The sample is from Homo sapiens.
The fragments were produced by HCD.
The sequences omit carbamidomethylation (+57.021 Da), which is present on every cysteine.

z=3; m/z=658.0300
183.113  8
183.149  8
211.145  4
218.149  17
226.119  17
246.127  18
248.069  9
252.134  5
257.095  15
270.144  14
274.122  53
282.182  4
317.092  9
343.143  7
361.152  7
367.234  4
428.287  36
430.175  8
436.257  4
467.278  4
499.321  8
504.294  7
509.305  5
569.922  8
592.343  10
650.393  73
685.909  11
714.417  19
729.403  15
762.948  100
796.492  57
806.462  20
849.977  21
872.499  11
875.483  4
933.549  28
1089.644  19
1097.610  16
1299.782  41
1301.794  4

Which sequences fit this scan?
LCSSPGAPIGVHPSLAPLAK (confidence 0.99)

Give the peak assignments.
int(PI-CO) (183.15), int(PI) (211.15), y2 (218.15), int(PGA) (226.12), a2 (246.13), int(CS) (248.07), b2 (274.12), int(API) (282.18), b3-H2O (343.14), b3 (361.15), int(PIGV) (367.23), y4 (428.29), b4-H2O (430.18), int(PGAPI) (436.26), y9++ (467.28), y5 (499.32), int(PIGVH) (504.29), y13++ (650.39), y14++ (685.91), y15++ (714.42), y16++ (762.95), y8 (796.49), y17++ (806.46), y18++ (849.98), y9 (933.55), y11 (1089.64), y13 (1299.78)